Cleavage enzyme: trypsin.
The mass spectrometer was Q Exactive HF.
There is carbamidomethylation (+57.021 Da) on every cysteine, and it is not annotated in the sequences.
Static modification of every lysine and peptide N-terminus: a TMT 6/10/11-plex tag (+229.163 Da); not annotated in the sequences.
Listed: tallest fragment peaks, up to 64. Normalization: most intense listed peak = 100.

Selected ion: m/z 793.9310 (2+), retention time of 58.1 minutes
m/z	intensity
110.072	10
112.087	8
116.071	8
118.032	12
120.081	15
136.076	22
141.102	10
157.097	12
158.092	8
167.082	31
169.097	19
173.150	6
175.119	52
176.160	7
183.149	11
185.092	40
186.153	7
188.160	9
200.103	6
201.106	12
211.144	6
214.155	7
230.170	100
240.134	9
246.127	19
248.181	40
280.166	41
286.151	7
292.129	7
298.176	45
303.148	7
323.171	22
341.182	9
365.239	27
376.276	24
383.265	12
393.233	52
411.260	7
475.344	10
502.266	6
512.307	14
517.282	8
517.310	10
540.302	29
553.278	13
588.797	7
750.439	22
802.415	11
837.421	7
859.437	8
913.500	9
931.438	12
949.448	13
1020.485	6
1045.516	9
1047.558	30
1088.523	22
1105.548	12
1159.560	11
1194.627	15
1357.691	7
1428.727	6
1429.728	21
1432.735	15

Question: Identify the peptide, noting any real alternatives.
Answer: YFPIYQATAQR
Probability: 0.99

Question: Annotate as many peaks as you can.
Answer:
Imm-R-NH3: 112.087
Imm-F: 120.081
Imm-Y: 136.076
y1-NH3: 158.092
y1: 175.119
tag ion: 230.170
y2-NH3: 286.151
a1: 365.239
b1: 393.233
PIYQ internal: 502.266
a2: 512.307
b2: 540.302
b4: 750.439
y7: 837.421
b5: 913.500
y9: 1047.558
y10: 1194.627

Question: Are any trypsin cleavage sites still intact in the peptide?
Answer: None.

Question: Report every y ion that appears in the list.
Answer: y1, y7, y9 and y10.

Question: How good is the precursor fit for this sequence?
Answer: That is an error of +1.2 ppm, since the calculated m/z is 793.9301.

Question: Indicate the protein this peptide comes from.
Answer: Glycine--tRNA ligase beta subunit (glyS, Q31SB9), residues 287 to 297; it is shared, with other genes numbering 1.